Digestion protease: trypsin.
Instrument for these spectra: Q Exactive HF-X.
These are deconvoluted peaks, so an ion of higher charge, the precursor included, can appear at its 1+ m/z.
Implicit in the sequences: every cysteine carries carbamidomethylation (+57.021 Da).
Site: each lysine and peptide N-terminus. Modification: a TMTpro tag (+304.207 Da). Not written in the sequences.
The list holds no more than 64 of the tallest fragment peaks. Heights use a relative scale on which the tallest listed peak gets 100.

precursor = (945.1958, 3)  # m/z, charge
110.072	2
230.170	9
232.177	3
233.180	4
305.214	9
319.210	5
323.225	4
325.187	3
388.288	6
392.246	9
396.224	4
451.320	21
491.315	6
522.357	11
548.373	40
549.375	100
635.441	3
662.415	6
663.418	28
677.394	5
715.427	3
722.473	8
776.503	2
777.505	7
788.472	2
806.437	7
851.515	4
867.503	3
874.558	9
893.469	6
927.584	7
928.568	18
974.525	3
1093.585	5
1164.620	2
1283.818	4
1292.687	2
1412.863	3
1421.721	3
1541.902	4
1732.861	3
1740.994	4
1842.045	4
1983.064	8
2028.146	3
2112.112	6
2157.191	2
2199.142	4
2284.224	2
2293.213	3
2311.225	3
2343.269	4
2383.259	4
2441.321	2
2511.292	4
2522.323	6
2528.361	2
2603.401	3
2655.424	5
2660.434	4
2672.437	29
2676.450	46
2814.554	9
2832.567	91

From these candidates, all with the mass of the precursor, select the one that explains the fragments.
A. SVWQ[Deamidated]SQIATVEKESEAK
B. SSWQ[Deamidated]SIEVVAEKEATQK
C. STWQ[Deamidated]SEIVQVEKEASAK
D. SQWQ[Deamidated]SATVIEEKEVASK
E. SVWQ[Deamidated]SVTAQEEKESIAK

Result: E, SVWQ[Deamidated]SVTAQEEKESIAK. b and y ions that find a matching peak: 12 for A, 3 for B, 4 for C, 3 for D and 26 for E.

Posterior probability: 0.99
Peak labels:
whole tag: 305.21
b1: 392.25
y1: 451.32
b2: 491.32
y2: 522.36
y3: 635.44
b3: 677.39
y4: 722.47
b4: 806.44
y5: 851.52
b5: 893.47
b6-H2O: 974.53
b7: 1093.59
b8: 1164.62
y6: 1283.82
b9: 1292.69
y7: 1412.86
b10: 1421.72
y8: 1541.90
y10: 1740.99
y11: 1842.05
b12: 1983.06
y13: 2028.15
b13: 2112.11
y14: 2157.19
b14: 2199.14
y15: 2343.27
b16: 2383.26